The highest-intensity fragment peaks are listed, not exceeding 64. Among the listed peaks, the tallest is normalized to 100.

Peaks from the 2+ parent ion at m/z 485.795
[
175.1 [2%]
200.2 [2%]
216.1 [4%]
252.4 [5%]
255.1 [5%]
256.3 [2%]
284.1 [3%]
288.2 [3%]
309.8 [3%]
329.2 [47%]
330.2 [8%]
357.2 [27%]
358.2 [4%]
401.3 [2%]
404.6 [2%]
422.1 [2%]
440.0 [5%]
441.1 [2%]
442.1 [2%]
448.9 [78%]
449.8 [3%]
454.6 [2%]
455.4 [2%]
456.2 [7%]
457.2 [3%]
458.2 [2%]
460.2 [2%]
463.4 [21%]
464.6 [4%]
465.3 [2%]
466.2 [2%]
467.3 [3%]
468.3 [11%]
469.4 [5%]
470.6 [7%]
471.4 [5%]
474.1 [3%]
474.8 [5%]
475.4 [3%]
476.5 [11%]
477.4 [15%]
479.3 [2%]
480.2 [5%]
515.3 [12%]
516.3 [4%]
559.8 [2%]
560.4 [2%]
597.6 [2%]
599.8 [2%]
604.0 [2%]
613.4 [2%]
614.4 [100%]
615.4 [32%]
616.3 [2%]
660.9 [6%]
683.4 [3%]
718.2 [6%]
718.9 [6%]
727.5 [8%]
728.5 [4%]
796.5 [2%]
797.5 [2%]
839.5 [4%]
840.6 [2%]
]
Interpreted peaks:
ion	m/z
y1 +R	175.1
y2 +I	288.2
y3 +L	401.3
y4 +N	515.3
y5 +V	614.4
y6 +I	727.5
b2 +[+57.0215]-WI	357.2
b3 +V	456.2
b5 +NL	683.4
b6 +I	796.5
a1	216.1
a2	329.2
parent-H2O 2+	476.5
b2 isotope	358.2
b3 isotope	457.2
y4 isotope	516.3
y5 isotope	615.4
y6 isotope	728.5
Possible peptides:
* [+57.0215]-WIVNLIR (prob. 0.90)
Molecular formula: C46H75N13O10
Monoisotopic mass: 969.5760 Da
Intensity explained: 51%
Cleavages seen: 6 of 6
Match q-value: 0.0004
Precursor neutral mass: 969.575 Da

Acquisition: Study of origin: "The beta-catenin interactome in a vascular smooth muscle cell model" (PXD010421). Sample: Rattus norvegicus. Digestion was done with trypsin. How were the spectra acquired? On LTQ Orbitrap Elite, using CID. The fragment scans are low resolution (about ±0.5 m/z).